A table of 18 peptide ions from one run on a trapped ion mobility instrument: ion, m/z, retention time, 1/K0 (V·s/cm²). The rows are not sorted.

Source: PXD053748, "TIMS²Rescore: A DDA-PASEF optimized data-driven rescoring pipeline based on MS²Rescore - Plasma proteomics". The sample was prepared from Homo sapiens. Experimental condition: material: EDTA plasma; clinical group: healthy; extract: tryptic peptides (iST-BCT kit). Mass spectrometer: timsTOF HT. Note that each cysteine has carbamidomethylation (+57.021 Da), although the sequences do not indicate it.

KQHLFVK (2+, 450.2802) RT 9.3 min; 1/K0 = 0.807
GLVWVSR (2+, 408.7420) RT 40.0 min; 1/K0 = 0.763
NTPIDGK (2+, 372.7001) RT 7.3 min; 1/K0 = 0.729
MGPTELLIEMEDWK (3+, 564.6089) RT 52.1 min; 1/K0 = 0.833
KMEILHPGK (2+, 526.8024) RT 15.8 min; 1/K0 = 0.882
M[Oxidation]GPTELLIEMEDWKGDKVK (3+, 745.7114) RT 50.3 min; 1/K0 = 0.977
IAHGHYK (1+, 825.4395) RT 0.7 min; 1/K0 = 1.162
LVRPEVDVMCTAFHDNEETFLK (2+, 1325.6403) RT 49.5 min; 1/K0 = 1.275
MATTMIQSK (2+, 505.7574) RT 20.6 min; 1/K0 = 0.835
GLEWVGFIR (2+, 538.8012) RT 51.5 min; 1/K0 = 0.889
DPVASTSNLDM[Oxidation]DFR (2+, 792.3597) RT 42.1 min; 1/K0 = 1.030
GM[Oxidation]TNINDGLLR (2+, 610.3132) RT 34.2 min; 1/K0 = 0.913
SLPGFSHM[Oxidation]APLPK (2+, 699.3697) RT 40.4 min; 1/K0 = 1.017
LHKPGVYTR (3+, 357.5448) RT 8.1 min; 1/K0 = 0.717
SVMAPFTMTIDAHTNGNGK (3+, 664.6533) RT 48.2 min; 1/K0 = 0.917
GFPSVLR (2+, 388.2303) RT 41.6 min; 1/K0 = 0.757
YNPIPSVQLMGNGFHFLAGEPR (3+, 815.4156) RT 51.5 min; 1/K0 = 1.005
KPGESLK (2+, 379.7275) RT 5.1 min; 1/K0 = 0.776